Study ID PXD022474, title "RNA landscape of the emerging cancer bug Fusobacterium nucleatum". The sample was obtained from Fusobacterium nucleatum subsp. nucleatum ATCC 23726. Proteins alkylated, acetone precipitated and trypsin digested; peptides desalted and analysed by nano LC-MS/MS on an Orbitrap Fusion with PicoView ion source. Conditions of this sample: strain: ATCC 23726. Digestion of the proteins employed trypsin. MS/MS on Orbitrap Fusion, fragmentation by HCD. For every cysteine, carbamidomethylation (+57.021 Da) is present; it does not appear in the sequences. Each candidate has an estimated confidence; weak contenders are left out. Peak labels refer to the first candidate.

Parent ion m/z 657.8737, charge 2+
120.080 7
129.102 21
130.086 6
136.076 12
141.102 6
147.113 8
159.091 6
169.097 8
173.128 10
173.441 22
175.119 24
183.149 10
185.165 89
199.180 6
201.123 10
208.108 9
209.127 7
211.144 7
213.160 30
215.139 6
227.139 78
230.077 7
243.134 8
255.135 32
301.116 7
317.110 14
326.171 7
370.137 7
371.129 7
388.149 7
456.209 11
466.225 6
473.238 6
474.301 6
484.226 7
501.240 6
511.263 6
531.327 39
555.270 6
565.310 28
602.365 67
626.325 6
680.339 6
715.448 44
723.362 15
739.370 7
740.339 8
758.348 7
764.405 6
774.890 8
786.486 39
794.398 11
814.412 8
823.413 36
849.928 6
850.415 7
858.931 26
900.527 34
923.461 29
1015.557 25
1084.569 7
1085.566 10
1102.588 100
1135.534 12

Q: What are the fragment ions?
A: 175.119 -> y1 +R, 474.301 -> y4 +SVL, 531.327 -> y5 +G, 602.365 -> y6 +A, 715.448 -> y7 +L, 786.486 -> y8 +A, 900.527 -> y9 +N, 1015.557 -> y10 +N(deam), 1102.588 -> y11 +S, 213.160 -> b2 +LV, 1084.569 -> y11-18, 1085.566 -> y11-17, 185.165 -> a2, 230.077 -> internal N(deam)N, 301.116 -> internal N(deam)NA, 317.110 -> internal SN(deam)N, 388.149 -> internal SN(deam)NA

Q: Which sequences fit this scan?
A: LVSN(deam)NALAGSVLR - very strong, 98%